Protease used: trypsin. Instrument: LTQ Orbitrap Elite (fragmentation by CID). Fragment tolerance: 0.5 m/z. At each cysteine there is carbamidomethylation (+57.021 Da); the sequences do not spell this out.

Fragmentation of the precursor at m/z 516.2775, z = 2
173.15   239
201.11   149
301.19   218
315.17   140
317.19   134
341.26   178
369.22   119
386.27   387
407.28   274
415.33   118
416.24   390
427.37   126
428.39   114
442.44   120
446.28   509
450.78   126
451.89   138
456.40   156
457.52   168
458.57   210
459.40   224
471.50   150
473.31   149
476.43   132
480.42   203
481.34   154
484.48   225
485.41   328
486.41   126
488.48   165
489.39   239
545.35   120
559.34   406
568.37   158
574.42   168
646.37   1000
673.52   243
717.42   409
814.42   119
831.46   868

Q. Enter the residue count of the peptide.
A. Residues: 10.

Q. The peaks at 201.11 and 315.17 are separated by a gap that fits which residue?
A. That is a gap of 114.06, so it matches asparagine (N) (residue mass 114.04).

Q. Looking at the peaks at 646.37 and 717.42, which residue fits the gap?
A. A residue mass of 71.04, that of alanine (A), matches the observed gap of 71.05.

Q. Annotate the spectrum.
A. y3 (317.19), y4 (446.28), y5 (559.34), y6 (646.37), y7 (717.42), y8 (831.46), y8²⁺ (416.24), b2 (201.11), b3 (315.17), b4 (386.27), b5 (473.31), y8-NH3 (814.42), b4-NH3 (369.22), b6-H2O (568.37), a2 (173.15)

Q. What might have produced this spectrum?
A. SLNASIEAAR, 99%

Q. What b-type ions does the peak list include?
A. b2, b3, b4 and b5.

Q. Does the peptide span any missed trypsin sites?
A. Zero.

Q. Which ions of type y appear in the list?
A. y3, y4, y5, y6, y7 and y8.

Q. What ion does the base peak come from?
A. The peak at m/z 646.37 is y6: the last 6 residues (SIEAAR), charge 1+.